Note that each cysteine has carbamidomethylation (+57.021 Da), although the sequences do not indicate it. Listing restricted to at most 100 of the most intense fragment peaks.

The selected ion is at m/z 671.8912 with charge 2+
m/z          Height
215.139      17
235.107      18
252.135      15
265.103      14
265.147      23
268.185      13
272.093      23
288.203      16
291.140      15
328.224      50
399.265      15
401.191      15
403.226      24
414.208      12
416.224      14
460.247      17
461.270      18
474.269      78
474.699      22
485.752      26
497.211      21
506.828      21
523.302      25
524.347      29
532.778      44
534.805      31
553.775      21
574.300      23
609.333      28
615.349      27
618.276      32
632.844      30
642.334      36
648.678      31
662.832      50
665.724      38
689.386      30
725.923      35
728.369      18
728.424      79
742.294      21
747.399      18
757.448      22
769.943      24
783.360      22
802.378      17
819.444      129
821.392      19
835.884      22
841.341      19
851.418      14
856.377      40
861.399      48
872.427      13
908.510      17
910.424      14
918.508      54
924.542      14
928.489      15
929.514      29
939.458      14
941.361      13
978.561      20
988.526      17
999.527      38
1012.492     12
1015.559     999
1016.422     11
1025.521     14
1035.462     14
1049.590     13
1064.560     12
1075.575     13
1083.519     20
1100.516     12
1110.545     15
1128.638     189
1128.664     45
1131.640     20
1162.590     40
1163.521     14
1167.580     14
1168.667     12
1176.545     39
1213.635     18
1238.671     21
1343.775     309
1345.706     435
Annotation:
| m/z | ion |
|---|---|
| 215.139 | b2 |
| 288.203 | y2 |
| 328.224 | b3 |
| 403.226 | y3 |
| 474.269 | y4 |
| 524.347 | b5 |
| 728.369 | internal PVMK(hib)AD |
| 819.444 | y6 |
| 918.508 | y7 |
| 1015.559 | y8 |
| 1128.638 | y9 |
| 1168.667 | b10 |
Putative IDs:
1) TLLPVMK(hib)ADIR [0.90]
Formula: C60H107N15O17S
Precursor mass error: -0.9 ppm
Intensity explained: 40%
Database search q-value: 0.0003
From protein: Complement C5 (C5, P06684)
Species: Mus musculus
Order not fixed by the main ion series: T1-L2, M6-K7

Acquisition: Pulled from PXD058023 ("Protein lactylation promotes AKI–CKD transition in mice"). Species sampled: Mus musculus. Recorded for this sample: material: kidney. Digested with trypsin. The spectra were recorded on timsTOF Pro. Fragments with a clear isotope pattern were recalculated as singly charged ions.